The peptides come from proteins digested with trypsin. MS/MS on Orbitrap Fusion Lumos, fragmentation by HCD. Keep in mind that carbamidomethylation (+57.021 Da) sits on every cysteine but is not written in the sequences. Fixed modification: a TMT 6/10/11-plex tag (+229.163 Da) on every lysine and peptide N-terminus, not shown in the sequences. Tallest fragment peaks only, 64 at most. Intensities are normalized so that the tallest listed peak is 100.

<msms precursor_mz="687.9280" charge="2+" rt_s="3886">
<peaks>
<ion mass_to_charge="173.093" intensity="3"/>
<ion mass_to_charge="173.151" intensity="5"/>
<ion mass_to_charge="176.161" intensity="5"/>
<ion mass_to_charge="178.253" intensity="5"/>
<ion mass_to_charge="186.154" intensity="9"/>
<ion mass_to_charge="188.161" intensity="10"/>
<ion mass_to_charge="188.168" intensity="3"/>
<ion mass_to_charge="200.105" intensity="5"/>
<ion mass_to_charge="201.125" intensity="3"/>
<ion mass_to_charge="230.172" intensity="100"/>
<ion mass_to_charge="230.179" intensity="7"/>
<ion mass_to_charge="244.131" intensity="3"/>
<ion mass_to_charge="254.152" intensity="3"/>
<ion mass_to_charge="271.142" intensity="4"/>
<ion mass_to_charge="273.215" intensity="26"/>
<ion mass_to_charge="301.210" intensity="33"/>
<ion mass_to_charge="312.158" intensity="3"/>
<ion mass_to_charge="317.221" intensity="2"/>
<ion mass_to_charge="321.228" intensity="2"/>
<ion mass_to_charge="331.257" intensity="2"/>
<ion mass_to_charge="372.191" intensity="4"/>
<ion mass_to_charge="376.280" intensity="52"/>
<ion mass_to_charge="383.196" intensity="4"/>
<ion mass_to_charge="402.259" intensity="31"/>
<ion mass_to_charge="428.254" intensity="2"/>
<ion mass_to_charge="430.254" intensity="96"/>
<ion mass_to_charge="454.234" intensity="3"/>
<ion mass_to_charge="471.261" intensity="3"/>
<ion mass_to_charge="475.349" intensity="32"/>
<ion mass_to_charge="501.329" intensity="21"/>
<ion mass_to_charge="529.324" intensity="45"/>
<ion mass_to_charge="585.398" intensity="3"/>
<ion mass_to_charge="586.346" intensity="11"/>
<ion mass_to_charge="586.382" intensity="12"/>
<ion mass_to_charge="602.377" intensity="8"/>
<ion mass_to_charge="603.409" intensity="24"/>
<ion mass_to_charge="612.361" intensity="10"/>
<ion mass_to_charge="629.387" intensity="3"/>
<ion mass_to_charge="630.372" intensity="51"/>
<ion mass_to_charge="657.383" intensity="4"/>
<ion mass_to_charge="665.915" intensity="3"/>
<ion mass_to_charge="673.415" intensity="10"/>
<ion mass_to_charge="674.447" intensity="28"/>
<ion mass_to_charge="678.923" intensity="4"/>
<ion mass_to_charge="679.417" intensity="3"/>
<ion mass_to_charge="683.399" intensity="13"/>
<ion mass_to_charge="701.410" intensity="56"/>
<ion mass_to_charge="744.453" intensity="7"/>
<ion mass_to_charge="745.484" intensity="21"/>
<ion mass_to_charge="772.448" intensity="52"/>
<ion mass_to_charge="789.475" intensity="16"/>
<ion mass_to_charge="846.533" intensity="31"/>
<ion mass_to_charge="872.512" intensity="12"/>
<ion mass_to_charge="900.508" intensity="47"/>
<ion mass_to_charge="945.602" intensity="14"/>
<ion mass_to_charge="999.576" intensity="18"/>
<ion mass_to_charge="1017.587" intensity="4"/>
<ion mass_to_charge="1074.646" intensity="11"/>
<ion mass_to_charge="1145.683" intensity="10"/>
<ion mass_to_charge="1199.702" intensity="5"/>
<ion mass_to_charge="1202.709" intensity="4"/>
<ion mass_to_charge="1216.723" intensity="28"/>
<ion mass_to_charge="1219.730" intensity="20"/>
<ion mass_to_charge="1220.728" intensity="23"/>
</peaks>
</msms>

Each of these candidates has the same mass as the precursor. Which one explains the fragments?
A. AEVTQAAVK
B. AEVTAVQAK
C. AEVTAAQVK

C, AEVTAAQVK. Matched b and y ions by option: 12 for A, 12 for B and 16 for C.

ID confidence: very high, 99%
Ion assignments:
173.093,internal-TA
200.105,internal-AQ
201.125,internal-VT
230.172,whole tag
244.131,internal-TAA
271.142,internal-AAQ
273.215,a1
301.210,b1
372.191,internal-TAAQ
376.280,y1
402.259,a2
430.254,b2
475.349,y2
501.329,a3
529.324,b3
585.398,y3-H2O
586.382,y3-NH3
602.377,a4
603.409,y3
612.361,b4-H2O
630.372,b4
673.415,a5
674.447,y4
678.923,parent-H2O²⁺
679.417,parent-NH3²⁺
683.399,b5-H2O
701.410,b5
744.453,a6
745.484,y5
772.448,b6
846.533,y6
872.512,a7
900.508,b7
945.602,y7
999.576,b8
1074.646,y8